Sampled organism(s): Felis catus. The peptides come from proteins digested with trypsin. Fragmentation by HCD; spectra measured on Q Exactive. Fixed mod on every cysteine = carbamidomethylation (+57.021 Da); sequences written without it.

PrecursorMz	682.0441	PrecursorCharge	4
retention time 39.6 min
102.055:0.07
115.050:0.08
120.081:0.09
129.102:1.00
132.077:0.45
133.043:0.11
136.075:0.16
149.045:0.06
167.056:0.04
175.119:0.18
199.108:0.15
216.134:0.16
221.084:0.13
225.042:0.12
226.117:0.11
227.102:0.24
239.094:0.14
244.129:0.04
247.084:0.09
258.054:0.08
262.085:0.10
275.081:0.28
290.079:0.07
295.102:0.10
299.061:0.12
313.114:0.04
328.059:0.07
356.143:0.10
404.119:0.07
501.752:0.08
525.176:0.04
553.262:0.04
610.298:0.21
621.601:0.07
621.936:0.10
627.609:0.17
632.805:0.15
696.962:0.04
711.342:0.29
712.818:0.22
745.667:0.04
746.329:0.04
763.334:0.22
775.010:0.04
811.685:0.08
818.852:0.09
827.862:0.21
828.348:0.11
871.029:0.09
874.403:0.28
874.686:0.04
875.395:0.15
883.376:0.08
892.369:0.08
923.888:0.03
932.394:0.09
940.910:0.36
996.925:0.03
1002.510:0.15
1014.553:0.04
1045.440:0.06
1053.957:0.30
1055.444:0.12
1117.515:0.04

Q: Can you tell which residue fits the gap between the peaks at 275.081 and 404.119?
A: They sit 129.038 apart, and that matches glutamate (E) (residue mass 129.043).

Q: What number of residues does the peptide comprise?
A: Length: 22 residues.

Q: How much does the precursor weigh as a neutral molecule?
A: Computed: 2724.147 Da. Method: (m/z − 1.00728) × 4.

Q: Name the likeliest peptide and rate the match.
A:
#1 NCESKPEPEETCFDKYTGNTYR (very high)

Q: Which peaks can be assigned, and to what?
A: y1 at 175.12 | y4 at 553.26 | y5 at 610.30 | y6 at 711.34 | y7 at 874.40 | y8 at 1002.51 | y8²⁺ at 501.75 | y9 at 1117.52 | y10²⁺ at 632.81 | y11²⁺ at 712.82 | y12²⁺ at 763.33 | y13²⁺ at 827.86 | y14²⁺ at 892.37 | y15²⁺ at 940.91 | y15³⁺ at 627.61 | y17²⁺ at 1053.96 | y18³⁺ at 745.67 | y21³⁺ at 871.03 | b2 at 275.08 | b3 at 404.12 | y13-H2O²⁺ at 818.85 | y14-H2O²⁺ at 883.38 | y15-NH3²⁺ at 932.39 | y16-NH3²⁺ at 996.93 | y17-NH3²⁺ at 1045.44 | b2-NH3 at 258.05 | a2 at 247.08 | internal PE-CO at 199.11 | internal SK at 216.13 | internal PE at 227.10 | internal DK at 244.13 | internal TC at 262.09 | internal CE at 290.08 | internal EPE at 356.14 | Imm-E at 102.06 | Imm-F at 120.08 | Imm-C(cam) at 133.04 | Imm-Y at 136.08